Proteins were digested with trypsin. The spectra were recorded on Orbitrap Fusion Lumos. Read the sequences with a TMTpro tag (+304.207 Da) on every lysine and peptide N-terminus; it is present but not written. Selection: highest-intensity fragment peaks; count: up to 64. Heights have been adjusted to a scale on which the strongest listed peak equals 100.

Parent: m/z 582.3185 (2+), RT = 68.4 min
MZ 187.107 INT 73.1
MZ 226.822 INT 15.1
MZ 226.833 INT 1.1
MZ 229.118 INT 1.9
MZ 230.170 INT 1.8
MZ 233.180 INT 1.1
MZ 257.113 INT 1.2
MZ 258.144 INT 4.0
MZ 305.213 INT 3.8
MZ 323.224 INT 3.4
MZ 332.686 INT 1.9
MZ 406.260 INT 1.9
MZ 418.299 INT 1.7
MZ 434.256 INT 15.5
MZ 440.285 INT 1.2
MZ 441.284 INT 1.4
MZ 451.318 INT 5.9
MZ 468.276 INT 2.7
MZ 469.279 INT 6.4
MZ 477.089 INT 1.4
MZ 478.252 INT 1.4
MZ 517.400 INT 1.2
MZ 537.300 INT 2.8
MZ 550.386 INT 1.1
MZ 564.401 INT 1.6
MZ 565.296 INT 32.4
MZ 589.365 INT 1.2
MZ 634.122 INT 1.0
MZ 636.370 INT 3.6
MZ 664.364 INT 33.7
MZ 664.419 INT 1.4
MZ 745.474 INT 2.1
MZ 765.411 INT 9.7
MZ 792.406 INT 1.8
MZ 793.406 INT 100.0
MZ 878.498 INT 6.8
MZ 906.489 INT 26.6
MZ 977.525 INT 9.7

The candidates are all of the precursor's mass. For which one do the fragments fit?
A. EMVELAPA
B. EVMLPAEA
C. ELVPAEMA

Final answer: A, EMVELAPA.

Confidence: very high, 99%
Peaks accounted for:
m/z 187.107: y2
m/z 258.144: y3
m/z 434.256: b1
m/z 565.296: b2
m/z 664.364: b3
m/z 793.406: b4
m/z 906.489: b5
m/z 977.525: b6
m/z 406.260: a1
m/z 537.300: a2
m/z 636.370: a3
m/z 765.411: a4
m/z 878.498: a5
m/z 229.118: int(VE)
m/z 305.213: tag ion